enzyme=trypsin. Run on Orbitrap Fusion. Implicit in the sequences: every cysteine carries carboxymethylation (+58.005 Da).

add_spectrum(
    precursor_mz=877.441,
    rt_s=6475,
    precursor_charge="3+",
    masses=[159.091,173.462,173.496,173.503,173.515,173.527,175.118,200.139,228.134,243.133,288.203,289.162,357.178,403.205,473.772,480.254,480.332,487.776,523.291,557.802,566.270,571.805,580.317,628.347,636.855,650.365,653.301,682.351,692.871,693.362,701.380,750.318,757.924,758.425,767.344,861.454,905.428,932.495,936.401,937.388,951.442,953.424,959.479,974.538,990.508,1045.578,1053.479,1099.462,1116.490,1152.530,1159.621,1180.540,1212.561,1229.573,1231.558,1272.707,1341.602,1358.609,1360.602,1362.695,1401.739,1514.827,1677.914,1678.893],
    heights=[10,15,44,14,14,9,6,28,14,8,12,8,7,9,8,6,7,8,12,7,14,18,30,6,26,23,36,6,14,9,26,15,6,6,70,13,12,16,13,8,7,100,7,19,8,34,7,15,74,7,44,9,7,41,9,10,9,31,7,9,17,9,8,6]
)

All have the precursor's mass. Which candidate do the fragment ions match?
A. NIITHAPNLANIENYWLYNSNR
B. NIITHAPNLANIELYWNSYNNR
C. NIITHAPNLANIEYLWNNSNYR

Answer: B, NIITHAPNLANIELYWNSYNNR.

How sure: 0.99
Labelled peaks: imm W at 159.091, y1 at 175.118, a2 at 200.139, b2 at 228.134, int(IE) at 243.133, y2 at 289.162, int(NIE) at 357.178, y3 at 403.205, b9(2+) at 487.776, b10(2+) at 523.291, y4 at 566.270, b11-NH3(2+) at 571.805, b11(2+) at 580.317, b12-NH3(2+) at 628.347, b12(2+) at 636.855, b6 at 650.365, y5 at 653.301, b13-NH3(2+) at 692.871, b13(2+) at 701.380, y6-NH3 at 750.318, b14(2+) at 757.924, b14(2+)+i at 758.425, y6 at 767.344, b8 at 861.454, b16(2+) at 932.495, y7-NH3 at 936.401, y7 at 953.424, b9 at 974.538, b10 at 1045.578, y8-NH3 at 1099.462, y8 at 1116.490, b11 at 1159.621, y9-NH3 at 1212.561, y9 at 1229.573, b12 at 1272.707, y10-NH3 at 1341.602, y10 at 1358.609, b13 at 1401.739, b14 at 1514.827, b15 at 1677.914